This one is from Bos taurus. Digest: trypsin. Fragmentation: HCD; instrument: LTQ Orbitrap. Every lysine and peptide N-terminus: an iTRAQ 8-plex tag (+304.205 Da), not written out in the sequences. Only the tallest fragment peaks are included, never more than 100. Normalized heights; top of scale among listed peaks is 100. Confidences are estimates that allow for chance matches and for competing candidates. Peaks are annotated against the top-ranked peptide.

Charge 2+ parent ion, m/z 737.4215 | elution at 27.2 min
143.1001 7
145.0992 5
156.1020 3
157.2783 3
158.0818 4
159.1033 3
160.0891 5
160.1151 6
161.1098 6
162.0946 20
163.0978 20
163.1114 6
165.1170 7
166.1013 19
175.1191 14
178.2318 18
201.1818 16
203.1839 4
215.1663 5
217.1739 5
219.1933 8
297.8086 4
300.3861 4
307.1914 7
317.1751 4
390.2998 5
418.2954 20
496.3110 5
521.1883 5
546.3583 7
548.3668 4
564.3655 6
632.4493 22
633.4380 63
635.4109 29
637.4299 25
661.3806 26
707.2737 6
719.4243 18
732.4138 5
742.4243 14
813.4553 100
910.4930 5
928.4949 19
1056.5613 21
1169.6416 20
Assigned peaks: 175.1191 y1, 390.2998 a1, 418.2954 b1, 546.3583 b2, 661.3806 b3, 732.4138 b4, 742.4243 y7, 813.4553 y8, 928.4949 y9, 1056.5613 y10
Ranked matches:
- LQDAPSGQVVR (confidence 95%)
Modified residues: only the fixed ones
Calculated monoisotopic mass: 1472.8254 Da
Explained intensity: 37%
Bonds covered: 5 of 10
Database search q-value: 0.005
Precursor neutral mass: 1472.828 Da
Residues whose order the peaks leave open: P5-V10